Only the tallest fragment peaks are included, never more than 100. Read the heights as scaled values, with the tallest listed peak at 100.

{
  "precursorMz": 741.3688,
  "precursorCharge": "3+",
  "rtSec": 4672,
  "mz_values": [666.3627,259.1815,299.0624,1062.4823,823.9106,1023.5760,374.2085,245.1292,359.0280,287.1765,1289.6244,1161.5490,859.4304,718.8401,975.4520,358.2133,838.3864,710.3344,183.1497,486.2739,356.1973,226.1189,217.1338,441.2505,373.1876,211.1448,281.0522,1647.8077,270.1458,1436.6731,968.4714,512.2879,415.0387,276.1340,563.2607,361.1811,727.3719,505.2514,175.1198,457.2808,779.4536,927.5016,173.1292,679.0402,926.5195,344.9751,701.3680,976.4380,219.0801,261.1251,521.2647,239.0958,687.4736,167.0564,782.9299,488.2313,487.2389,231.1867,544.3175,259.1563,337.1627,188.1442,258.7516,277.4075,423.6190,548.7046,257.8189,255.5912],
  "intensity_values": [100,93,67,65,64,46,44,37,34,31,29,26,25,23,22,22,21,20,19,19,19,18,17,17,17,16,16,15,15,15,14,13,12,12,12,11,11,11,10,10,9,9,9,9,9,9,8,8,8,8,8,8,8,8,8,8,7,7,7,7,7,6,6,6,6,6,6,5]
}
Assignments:
mz,ion
175.1198,y1
183.1497,PL-CO internal
211.1448,PL internal
219.0801,SM internal
259.1815,a2
276.1340,FQ internal
287.1765,b2
356.1973,b3-H2O
358.2133,PLF internal
361.1811,y3
374.2085,b3
486.2739,PLFQ internal
487.2389,b4-H2O
488.2313,y8²⁺
505.2514,b4
563.2607,y5
710.3344,y6
718.8401,y12²⁺
823.9106,y14²⁺
838.3864,y7
859.4304,y15²⁺
968.4714,y17²⁺
975.4520,y8
1062.4823,y9
1161.5490,y10
1289.6244,y11
1436.6731,y12
Interpretation: [+26.0157]-IFSMAPLFQVSHQFAMGER
Certainty: good, 85%
Other contenders: other, speculative, 15%
Modified residues: an acetaldehyde adduct on the N-terminus
Protein's organism: Gibberella zeae
Measured neutral mass: 2221.085 Da
Order not fixed by the main ion series: I1-F2, P6-L7, A15-M16, G17-E18

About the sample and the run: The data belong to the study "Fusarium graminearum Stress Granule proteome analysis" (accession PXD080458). Organism: Fusarium graminearum. Conditions of this sample: extract: stress granule-enriched fraction. The digesting enzyme was trypsin. The instrument used was Q Exactive.